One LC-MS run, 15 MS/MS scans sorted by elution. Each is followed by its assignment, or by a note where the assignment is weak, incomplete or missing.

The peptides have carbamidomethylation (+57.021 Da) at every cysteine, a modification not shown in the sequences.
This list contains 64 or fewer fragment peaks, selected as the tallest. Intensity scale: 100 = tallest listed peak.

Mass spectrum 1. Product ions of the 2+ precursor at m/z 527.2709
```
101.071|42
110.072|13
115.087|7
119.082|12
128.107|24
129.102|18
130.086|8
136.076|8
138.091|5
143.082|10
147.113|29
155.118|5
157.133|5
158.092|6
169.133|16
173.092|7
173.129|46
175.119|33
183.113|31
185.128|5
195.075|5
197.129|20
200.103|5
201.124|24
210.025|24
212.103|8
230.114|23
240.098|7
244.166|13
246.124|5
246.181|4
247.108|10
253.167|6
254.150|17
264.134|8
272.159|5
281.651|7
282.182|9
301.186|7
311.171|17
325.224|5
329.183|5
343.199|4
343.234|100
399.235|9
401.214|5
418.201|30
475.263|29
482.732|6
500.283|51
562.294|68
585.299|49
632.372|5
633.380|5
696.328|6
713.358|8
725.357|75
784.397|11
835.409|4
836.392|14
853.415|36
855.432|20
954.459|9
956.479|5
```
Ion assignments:
y1+ +R	175.12
y5+	475.26
y6+ +S	562.29
y6++	281.65
y7+ +Y	725.36
y8+ +Q	853.42
y9+ +T	954.46
b2+ +VT	201.12
b3+ +Q	329.18
y1-NH3+	158.09
y4-NH3+	401.21
y8-H2O+	835.41
y8-NH3+	836.39
b2-H2O+	183.11
b3-H2O+	311.17
a2+	173.13
a3+	301.19
int TQ-H2O	212.10
int TQ	230.11
Imm-Q	101.07
Imm-Y	136.08
Proposed sequence: VTQYSGGSVR
Chance of being right: 99%
Backbone bonds with an ion: 6 of 9

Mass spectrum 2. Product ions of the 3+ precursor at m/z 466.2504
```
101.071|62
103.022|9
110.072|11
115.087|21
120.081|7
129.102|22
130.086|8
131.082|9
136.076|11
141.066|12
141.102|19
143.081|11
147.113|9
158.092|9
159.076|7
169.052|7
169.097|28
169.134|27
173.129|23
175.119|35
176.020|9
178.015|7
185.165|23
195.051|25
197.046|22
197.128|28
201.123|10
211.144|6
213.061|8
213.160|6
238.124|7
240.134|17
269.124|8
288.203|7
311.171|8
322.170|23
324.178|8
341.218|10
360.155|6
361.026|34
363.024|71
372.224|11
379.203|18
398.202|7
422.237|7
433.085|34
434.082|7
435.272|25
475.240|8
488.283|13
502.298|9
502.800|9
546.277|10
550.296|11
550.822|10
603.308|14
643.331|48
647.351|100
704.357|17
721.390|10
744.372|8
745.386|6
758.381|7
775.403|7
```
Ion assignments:
y1+ +R	175.12
y3+ +HY	475.24
y3++	238.12
y4+ +A	546.28
y5+ +P	643.33
y5++	322.17
y6+ +T	744.37
b2+ +AA	143.08
b3+ +P	240.13
b4+ +A	311.17
y1-NH3+	158.09
a2+	115.09
int PAAAS	398.20
Imm-H	110.07
Imm-Y	136.08
Proposed sequence: AAPAAASLTPAHYR
Chance of being right: 99%
Backbone bonds with an ion: 8 of 13

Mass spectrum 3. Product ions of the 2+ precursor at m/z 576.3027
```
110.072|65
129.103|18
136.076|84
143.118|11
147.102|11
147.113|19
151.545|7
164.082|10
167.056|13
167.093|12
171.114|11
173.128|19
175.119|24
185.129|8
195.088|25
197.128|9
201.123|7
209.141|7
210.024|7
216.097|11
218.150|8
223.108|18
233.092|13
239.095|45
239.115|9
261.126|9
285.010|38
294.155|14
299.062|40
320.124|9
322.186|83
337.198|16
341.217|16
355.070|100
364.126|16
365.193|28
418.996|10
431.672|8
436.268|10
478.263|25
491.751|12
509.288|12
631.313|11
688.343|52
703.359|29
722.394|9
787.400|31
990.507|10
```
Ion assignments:
y1+ +R	175.12
y2+ +F	322.19
y5+ +PPD	631.31
y6+ +G	688.34
y7+ +V	787.40
b2+ +AV	171.11
b4+ +GH	365.19
a2+	143.12
a4+	337.20
int VGH	294.16
Imm-H	110.07
Proposed sequence: AVGHVGPPDFR
Chance of being right: 99%
Backbone bonds with an ion: 6 of 10

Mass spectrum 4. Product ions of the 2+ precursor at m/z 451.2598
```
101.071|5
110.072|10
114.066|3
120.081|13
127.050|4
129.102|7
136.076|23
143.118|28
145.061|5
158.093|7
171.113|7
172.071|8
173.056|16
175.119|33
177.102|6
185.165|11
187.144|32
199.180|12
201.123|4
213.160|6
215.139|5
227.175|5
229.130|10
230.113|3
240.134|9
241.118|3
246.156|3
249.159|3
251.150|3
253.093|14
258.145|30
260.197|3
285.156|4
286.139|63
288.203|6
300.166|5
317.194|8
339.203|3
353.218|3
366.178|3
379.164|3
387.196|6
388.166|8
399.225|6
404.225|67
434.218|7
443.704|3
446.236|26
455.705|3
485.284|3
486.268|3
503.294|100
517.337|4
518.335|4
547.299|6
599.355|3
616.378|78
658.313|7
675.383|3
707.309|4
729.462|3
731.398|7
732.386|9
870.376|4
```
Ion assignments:
y1+ +R	175.12
y2+ +A	246.16
y3+ +A	317.19
y4+ +S	404.23
y5+ +V	503.29
y6+ +L	616.38
y7+ +L	729.46
b2+ +DG	173.06
b3+ +L	286.14
b4+ +L	399.23
y1-NH3+	158.09
y2-NH3+	229.13
y3-NH3+	300.17
y4-NH3+	387.20
y5-H2O+	485.28
y5-NH3+	486.27
y6-NH3+	599.36
a2+	145.06
a3+	258.15
int GL-CO	143.12
int GL	171.11
int LV-CO	185.17
int LL-CO	199.18
int LV	213.16
int LL	227.18
int SAA	230.11
Proposed sequence: DGLLVSAAR
Chance of being right: 99%
Backbone bonds with an ion: 7 of 8

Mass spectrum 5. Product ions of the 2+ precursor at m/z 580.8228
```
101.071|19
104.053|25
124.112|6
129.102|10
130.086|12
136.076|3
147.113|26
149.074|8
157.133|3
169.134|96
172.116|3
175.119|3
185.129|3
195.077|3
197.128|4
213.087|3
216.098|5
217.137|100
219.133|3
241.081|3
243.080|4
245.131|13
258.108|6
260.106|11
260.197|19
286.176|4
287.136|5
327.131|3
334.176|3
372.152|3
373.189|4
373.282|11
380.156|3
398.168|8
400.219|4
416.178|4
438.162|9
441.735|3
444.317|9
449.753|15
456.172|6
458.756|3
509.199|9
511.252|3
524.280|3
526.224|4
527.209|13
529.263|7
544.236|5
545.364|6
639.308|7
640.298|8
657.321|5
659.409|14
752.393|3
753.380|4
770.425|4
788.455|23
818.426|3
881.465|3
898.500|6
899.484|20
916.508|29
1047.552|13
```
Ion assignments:
y1+ +K	147.11
y2+ +I	260.20
y3+ +L	373.28
y4+ +A	444.32
y5+ +T	545.36
y6+ +N	659.41
y7+ +E	788.46
y8+ +Q	916.51
y8++	458.76
y9+ +M	1047.55
y9++	524.28
b2+ +IM	245.13
b3+ +Q	373.19
y1-H2O+	129.10
y1-NH3+	130.09
y8-H2O+	898.50
y8-NH3+	899.48
y8-H2O++	449.75
a2+	217.14
int AL-CO	157.13
int AL	185.13
int NT	216.10
int QE	258.11
int MQ	260.11
int TAL	286.18
int NTA	287.14
int QEN	372.15
int NTAL	400.22
int ENTA	416.18
Imm-Q	101.07
Imm-M	104.05
Proposed sequence: IMQENTALIK
Chance of being right: 99%
Backbone bonds with an ion: 9 of 9

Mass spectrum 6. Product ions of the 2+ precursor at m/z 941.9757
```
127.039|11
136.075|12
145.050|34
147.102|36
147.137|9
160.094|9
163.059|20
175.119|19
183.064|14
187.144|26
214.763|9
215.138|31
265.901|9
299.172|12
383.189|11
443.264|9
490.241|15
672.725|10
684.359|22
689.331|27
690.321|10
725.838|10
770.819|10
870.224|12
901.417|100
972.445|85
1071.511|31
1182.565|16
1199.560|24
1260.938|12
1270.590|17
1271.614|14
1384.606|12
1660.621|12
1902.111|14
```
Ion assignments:
y1+ +R	175.12
y6+	490.24
y8+ +QA	689.33
y10+ +PD	901.42
y11+ +A	972.45
y12+ +V	1071.51
y13+ +Q	1199.56
y14+ +A	1270.59
b2+ +TL	215.14
b7+	684.36
y13-NH3+	1182.57
a2+	187.14
int AQV	299.17
int VAPD	383.19
Proposed sequence: TLLGNNAQVAPDQAGGGSGR
Chance of being right: 90%
Backbone bonds with an ion: 9 of 19

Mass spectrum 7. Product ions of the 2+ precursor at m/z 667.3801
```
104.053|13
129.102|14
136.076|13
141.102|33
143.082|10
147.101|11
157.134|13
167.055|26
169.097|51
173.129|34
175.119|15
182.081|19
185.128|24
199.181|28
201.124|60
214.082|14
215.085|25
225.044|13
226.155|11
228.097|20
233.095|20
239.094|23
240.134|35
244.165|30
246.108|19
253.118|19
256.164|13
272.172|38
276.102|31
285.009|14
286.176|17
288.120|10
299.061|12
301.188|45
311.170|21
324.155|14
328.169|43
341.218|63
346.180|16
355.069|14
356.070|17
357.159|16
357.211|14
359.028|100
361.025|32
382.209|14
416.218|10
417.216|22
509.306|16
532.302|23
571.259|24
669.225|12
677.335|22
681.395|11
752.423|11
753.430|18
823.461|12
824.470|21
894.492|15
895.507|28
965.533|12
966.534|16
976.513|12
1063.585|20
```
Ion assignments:
y2+ +PK	244.17
y3+ +P	341.22
y5+ +PA	509.31
y7+ +AT	681.40
y8+ +A	752.42
y9+ +A	823.46
y10+ +A	894.49
y11+ +A	965.53
b2+ +SL	201.12
y1-H2O+	129.10
y2-H2O+	226.16
a2+	173.13
Proposed sequence: SLAPAAAAATPAPPK
Chance of being right: 99%
Backbone bonds with an ion: 9 of 14

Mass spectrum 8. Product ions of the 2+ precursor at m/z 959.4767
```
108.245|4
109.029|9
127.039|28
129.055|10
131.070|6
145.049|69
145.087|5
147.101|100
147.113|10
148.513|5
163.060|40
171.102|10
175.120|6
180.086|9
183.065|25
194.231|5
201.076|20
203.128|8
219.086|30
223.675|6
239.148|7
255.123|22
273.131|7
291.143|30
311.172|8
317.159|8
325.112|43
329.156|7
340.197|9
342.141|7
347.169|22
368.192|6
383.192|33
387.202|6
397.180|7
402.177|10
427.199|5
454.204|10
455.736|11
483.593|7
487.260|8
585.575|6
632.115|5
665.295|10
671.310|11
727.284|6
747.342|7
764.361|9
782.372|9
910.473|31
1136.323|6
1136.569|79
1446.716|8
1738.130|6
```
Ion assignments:
y1+ +R	175.12
y5+	487.26
y10+	910.47
y12+ +PE	1136.57
y16+	1446.72
b11+	782.37
b6-H2O+	397.18
b7-H2O+	454.20
b10-H2O+	665.30
b11-H2O+	764.36
int PGGV	311.17
int GVPE	383.19
Proposed sequence: SAGAGAGPGGVPEPPASAGPASR
Chance of being right: 60%
Other contenders: another sequence or form [40%]

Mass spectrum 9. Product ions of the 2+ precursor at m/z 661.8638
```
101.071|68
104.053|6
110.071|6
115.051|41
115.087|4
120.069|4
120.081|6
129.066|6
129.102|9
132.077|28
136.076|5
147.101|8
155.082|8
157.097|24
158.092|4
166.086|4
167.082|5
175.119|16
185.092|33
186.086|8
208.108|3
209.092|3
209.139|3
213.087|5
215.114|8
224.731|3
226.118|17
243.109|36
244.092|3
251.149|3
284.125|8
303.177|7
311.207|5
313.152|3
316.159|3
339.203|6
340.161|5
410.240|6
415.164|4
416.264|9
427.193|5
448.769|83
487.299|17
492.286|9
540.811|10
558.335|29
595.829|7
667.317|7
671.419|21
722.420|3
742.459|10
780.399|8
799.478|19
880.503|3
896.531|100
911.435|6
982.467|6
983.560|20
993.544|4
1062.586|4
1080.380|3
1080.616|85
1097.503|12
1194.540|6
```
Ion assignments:
y1+ +R	175.12
y2+ +Q	303.18
y3+ +L	416.26
y4+ +A	487.30
y5+ +A	558.34
y6+ +L	671.42
y7+ +A	742.46
y8+ +G	799.48
y9+ +P	896.53
y9++	448.77
y10+ +S	983.56
y10++	492.29
y11+ +P	1080.62
y11++	540.81
b2+ +GG	115.05
b3+ +Q	243.11
b4+ +P	340.16
b5+ +S	427.19
y1-NH3+	158.09
a3+	215.11
int GA	129.07
int PG	155.08
int PS-CO	157.10
int PS-H2O	167.08
int PS	185.09
int GQ	186.09
int QP	226.12
int QPS	313.15
int PGAL	339.20
int PGALA	410.24
Imm-Q	101.07
Proposed sequence: GGQPSPGALAALQR
Chance of being right: 99%
Backbone bonds with an ion: 12 of 13

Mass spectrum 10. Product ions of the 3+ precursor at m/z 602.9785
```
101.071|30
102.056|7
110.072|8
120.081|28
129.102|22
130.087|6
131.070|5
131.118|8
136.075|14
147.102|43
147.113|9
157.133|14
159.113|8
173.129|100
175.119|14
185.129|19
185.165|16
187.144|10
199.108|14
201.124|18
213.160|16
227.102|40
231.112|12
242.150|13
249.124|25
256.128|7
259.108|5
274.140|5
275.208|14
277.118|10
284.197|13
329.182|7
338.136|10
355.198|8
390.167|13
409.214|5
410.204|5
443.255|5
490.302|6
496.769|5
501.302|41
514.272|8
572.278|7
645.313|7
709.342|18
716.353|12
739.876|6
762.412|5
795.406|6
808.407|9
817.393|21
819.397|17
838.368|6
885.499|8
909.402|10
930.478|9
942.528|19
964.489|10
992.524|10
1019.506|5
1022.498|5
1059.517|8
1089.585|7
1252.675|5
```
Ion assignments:
y1+ +K	147.11
y2+ +K	275.21
y4+ +PE	501.30
y8+	885.50
y8++	443.26
y9+ +G	942.53
y10+ +F	1089.59
y11+ +Y	1252.68
y13++ +PE	739.88
b2+ +SI	201.12
b3+ +Q	329.18
y1-H2O+	129.10
y1-NH3+	130.09
y4-H2O++	242.15
y14-NH3++	795.41
b4-NH3+	409.21
a2+	173.13
int PEK	355.20
int PEY	390.17
Imm-Q	101.07
Imm-E	102.06
Imm-F	120.08
Imm-Y	136.08
Proposed sequence: SIQPEYFGPSTVPEKK
Chance of being right: 90%
Backbone bonds with an ion: 9 of 15
Probably co-isolated: EFVGSTQELTAMHTTR, 3+, precursor 603.29. Ions: y1+ 175.12, b2+ 277.12, y4+ 514.27, y5+ 645.31, y6+ 716.35, y8+ 930.48

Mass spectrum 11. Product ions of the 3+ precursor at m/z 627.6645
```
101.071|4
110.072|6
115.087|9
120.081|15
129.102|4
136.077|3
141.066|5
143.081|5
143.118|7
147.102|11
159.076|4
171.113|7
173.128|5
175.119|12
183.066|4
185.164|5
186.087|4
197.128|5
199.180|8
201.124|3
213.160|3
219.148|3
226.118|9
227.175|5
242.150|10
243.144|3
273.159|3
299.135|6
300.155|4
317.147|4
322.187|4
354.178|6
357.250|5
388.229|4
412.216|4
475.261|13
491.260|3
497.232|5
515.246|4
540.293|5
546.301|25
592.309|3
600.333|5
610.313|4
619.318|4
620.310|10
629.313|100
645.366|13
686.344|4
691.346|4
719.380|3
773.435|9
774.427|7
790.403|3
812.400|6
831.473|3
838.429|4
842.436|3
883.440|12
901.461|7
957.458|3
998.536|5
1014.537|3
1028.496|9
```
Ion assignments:
y1+ +R	175.12
y4+ +GGV	388.23
y5+ +S	475.26
y6+ +A	546.30
y7+ +V	645.37
y10+ +PQQ	998.54
b3+ +GGA	186.09
b9+	812.40
b10+ +A	883.44
y10-NH3++	491.26
int AHL	322.19
int PQQ	354.18
Imm-Q	101.07
Imm-H	110.07
Imm-F	120.08
Proposed sequence: GGASAFAHLAPQQVASGGVR
Chance of being right: 90%
Backbone bonds with an ion: 8 of 19

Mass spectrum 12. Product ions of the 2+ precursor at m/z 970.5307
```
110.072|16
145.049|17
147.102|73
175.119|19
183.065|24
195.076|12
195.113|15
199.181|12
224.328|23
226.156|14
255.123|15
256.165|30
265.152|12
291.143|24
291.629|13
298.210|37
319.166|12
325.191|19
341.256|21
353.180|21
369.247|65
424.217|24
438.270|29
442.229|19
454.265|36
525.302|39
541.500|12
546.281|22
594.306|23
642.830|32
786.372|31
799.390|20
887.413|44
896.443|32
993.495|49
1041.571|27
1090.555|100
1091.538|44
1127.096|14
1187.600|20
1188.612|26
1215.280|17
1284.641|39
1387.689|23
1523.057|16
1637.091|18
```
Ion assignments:
y9+	799.39
y10+ +P	896.44
y11+ +P	993.50
y12+ +P	1090.56
y13+ +P	1187.60
y13++	594.31
y14+ +P	1284.64
y14++	642.83
b3+ +IIA	298.21
b4+ +A	369.25
a2+	199.18
a4+	341.26
int IAA	256.17
int PPTG	353.18
y13+ 13C	1188.61
Proposed sequence: IIAAISSPPPPPPTGPGADGK
Chance of being right: 90%
Backbone bonds with an ion: 8 of 20

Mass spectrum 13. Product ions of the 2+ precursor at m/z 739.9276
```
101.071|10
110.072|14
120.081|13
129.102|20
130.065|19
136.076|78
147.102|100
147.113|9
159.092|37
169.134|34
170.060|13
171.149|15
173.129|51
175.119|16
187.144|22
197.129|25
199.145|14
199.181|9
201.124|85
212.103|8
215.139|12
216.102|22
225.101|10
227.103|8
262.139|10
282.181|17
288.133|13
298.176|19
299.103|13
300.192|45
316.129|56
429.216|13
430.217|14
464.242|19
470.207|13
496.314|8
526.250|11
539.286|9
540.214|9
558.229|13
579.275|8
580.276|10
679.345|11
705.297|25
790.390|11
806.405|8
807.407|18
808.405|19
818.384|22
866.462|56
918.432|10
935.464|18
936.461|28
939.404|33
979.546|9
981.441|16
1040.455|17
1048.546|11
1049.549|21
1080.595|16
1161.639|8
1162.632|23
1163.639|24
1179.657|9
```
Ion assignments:
y1+ +K	147.11
y8+	866.46
y9+ +L	979.55
y10+ +T	1080.60
y11+ +V	1179.66
b2+ +TV	201.12
b3+ +V	300.19
y1-H2O+	129.10
y11-NH3+	1162.63
b3-H2O+	282.18
a2+	173.13
Imm-Y	136.08
y11-NH3+ 13C	1163.64
Proposed sequence: TVVVTLPATSTVYK
Chance of being right: 90%
Backbone bonds with an ion: 6 of 13
Probably co-isolated: FDHSAFIYPVTPNSDTYDK, 3+, precursor 739.68. Ions: y2+ 262.14, y4+ 526.25, b5+ 558.23, b6+ 705.30, b7+ 818.38, y8+ 939.40, b8+ 981.44, y9+ 1040.46

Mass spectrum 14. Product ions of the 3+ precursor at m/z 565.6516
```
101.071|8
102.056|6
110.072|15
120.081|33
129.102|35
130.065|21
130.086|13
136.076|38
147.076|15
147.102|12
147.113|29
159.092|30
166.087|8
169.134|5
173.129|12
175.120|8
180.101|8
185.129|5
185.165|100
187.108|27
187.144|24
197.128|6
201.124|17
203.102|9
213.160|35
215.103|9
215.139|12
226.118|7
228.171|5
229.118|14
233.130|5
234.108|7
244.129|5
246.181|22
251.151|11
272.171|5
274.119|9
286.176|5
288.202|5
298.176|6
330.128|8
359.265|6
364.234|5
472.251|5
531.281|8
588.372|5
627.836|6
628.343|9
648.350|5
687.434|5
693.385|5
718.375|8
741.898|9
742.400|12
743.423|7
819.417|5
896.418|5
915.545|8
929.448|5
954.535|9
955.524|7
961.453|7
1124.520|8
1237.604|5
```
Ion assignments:
y1+ +K	147.11
y2+ +V	246.18
y3+ +I	359.27
y8+	954.54
y11++ +GDK	627.84
y13++ +VE	741.90
b2+ +VI	213.16
y1-H2O+	129.10
y1-NH3+	130.09
y2-H2O+	228.17
a2+	185.17
Imm-E	102.06
Imm-F	120.08
Imm-Y	136.08
y13++ 13C	742.40
Proposed sequence: VIVEGDKGDLFYIVK
Chance of being right: 90%
Backbone bonds with an ion: 6 of 14

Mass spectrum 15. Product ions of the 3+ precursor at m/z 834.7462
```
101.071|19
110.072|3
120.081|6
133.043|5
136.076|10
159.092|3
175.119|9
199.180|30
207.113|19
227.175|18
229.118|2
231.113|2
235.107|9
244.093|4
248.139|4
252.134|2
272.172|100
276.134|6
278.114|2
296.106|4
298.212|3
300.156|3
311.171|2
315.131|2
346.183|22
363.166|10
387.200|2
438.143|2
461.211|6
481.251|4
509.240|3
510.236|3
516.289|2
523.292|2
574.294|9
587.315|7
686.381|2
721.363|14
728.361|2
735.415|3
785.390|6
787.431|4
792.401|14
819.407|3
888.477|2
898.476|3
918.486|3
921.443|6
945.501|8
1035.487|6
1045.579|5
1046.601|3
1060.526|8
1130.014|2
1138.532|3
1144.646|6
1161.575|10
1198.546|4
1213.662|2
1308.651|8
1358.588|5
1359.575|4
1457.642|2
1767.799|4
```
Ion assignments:
y1+ +R	175.12
y3+ +GN	346.18
y4+ +D	461.21
y5+ +L	574.29
y6+ +F	721.36
y7+ +A	792.40
y8+ +E	921.44
y9+ +N	1035.49
y10+ +Y	1198.55
y11+ +C	1358.59
y12+ +V	1457.64
y15+ +PNV	1767.80
y20++	1138.53
b2+ +LL	227.18
b3+ +A	298.21
b7+	735.42
b10+ +PNV	1045.58
b10++	523.29
b11+ +V	1144.65
y9-H2O++	509.24
y20-NH3++	1130.01
a2+	199.18
int LD	229.12
int NE	244.09
int YN	278.11
int PNV	311.17
int NEA	315.13
int CYN	438.14
Imm-H	110.07
Imm-F	120.08
Imm-C(cam)	133.04
Imm-Y	136.08
Proposed sequence: LLASVNHPNVVCYNEAFLDGNR
Chance of being right: 99%
Backbone bonds with an ion: 14 of 21

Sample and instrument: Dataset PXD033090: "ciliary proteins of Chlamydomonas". Sampled organism(s): Chlamydomonas reinhardtii. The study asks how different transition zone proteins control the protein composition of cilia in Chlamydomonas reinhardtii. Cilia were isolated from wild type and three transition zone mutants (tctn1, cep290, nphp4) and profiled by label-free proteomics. Experimental condition: strain: 21gr (CC-1690, mt+); genotype: wild type; material: cilia. The sample was digested using trypsin. Spectra from Q Exactive HF, fragmentation method HCD.